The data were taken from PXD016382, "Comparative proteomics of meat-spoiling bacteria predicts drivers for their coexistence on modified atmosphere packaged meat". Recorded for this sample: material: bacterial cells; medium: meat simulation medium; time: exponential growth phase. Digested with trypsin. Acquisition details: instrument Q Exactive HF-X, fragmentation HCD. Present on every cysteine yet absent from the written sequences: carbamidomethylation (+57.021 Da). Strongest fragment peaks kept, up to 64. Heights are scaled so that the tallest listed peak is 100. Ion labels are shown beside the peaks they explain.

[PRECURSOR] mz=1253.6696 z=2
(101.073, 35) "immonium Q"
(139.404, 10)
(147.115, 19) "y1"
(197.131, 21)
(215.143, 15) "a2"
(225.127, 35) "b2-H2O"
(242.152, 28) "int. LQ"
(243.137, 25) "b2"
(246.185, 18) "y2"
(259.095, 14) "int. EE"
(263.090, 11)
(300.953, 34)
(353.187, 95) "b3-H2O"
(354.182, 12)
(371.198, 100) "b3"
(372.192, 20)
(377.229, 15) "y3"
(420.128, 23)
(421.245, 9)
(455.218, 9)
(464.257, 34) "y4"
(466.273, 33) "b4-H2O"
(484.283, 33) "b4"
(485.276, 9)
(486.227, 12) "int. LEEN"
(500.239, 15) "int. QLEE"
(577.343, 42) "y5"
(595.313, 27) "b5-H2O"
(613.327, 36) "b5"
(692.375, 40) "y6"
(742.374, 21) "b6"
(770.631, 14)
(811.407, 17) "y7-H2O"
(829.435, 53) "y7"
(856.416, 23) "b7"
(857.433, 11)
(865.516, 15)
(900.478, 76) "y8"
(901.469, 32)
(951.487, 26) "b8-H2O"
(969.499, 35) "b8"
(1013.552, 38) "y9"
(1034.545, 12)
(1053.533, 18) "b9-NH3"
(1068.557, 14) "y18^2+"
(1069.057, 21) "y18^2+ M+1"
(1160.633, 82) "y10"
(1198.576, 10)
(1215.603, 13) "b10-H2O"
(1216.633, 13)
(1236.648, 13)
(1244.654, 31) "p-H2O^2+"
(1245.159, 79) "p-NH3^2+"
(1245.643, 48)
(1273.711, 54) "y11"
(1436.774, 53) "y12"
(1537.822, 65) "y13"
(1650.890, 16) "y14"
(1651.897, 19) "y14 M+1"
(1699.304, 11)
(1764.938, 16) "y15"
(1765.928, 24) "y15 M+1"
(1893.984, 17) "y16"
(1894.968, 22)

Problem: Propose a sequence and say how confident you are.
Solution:
#1 ELQLEENLTYLFIAHDLSMVK	firm

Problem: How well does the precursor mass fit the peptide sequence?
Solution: The theoretical value, m/z 1253.6485, yields a relative error of +16.8 ppm.

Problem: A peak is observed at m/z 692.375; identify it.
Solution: What appears at m/z 692.375 is y6, namely the last 6 residues (DLSMVK), charge 1+.

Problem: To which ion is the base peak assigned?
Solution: The ion observed at m/z 371.198 is b3. It represents the first 3 residues (ELQ), charge 1+.